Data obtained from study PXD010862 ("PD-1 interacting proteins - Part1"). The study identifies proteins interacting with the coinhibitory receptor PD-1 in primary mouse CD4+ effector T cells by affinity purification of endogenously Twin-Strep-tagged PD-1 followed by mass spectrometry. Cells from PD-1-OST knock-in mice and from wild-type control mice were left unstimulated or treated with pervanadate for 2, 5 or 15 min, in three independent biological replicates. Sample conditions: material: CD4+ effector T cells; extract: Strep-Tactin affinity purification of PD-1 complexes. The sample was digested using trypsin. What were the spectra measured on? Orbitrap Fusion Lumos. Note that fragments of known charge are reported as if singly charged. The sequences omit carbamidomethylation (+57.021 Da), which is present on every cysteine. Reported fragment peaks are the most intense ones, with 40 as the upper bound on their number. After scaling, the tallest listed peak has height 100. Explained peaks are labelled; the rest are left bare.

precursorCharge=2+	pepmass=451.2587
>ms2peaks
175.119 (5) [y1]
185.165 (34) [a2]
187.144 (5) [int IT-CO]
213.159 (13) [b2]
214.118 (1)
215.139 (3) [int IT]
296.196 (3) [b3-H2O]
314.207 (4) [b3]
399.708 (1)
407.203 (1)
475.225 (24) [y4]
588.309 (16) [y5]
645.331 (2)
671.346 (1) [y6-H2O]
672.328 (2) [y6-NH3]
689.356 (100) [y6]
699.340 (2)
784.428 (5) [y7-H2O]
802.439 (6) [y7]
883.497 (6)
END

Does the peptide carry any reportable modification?
Modifications to report: none.

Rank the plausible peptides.
1. VITIGNER - 99%